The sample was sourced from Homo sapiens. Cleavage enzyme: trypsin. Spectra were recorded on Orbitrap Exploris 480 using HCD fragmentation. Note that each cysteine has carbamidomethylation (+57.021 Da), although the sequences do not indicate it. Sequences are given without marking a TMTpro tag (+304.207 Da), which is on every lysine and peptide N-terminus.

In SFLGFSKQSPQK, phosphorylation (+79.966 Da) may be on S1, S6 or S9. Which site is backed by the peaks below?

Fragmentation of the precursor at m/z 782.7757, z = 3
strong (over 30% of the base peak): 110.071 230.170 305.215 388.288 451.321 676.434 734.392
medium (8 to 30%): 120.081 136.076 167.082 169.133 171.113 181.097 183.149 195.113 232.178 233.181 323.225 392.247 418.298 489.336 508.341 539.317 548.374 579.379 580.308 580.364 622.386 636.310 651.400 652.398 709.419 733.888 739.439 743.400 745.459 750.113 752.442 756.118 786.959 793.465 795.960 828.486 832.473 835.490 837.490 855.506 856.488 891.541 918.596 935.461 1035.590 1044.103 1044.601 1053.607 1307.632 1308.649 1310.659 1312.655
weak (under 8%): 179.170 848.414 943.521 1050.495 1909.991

The modification resides on S9; written in full, SFLGFSKQS[Phospho]PQK. The evidence from b8(2+) at 752.442 and b6 at 943.521 fits S9 and not S6. The site that agrees with b1 at 392.247, b3 at 652.398 and b4 at 709.419 is S9 and not S1.

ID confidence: near certain, 99%
Assignments: immonium F at 120.081, tag ion at 305.215, b1 at 392.247, y1 at 451.321, b2 at 539.317, y2 at 579.379, b3 at 652.398, y3 at 676.434, b4 at 709.419, y4-H3PO4 at 745.459, precursor-H3PO4(3+) at 750.113, b8(2+) at 752.442, b9-H3PO4(2+) at 786.959, b10-H3PO4(2+) at 835.490, y10-H3PO4(2+) at 855.506, b5 at 856.488, b6 at 943.521